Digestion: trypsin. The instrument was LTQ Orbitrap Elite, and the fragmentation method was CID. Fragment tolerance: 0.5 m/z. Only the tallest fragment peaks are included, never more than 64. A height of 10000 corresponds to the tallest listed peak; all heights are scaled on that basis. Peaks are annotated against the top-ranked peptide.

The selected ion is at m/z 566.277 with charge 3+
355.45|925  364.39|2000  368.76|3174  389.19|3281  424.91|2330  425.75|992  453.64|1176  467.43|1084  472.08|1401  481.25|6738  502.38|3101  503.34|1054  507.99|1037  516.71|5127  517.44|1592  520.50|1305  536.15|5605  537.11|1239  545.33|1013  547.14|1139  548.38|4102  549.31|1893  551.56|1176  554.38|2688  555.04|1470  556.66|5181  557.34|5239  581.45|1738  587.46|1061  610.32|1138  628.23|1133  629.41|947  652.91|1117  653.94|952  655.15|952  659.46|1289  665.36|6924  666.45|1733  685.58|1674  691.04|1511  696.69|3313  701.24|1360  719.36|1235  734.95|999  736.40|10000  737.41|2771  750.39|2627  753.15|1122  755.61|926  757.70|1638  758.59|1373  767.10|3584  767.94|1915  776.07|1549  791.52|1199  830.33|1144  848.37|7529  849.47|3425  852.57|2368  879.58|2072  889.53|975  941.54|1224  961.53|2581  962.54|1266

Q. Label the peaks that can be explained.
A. y3 +NQK 389.19 | y4 +F 536.15 | y5 +E 665.36 | y6 +A 736.40 | y6²⁺ 368.76 | b5 628.23 | b7 +YG 848.37 | b7²⁺ 424.91 | b8 +I 961.53 | b9²⁺ +A 516.71 | b10²⁺ +E 581.45 | y6-NH3 719.36 | b5-H2O 610.32 | b13-H2O²⁺ 767.10 | b8²⁺ or b4-H2O 481.25 | b13²⁺ or y13-H2O²⁺ 776.07 | y4 M+1 537.11 | y5 M+1 666.45 | y6 M+1 737.41 | b8 M+1 962.54

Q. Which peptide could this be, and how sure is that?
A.
1) QQIEEYGIAEFNQK (0.99)

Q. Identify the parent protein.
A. Isoleucine--tRNA ligase (ileS, A0A9X8WQD8), residues 110 to 123.

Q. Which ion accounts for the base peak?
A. m/z 736.40 = y6; the last 6 residues (AEFNQK), charge 1+.

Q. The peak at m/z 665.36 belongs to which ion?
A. m/z 665.36 is assigned as y5, that is, the last 5 residues (EFNQK), charge 1+.

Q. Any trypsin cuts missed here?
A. None.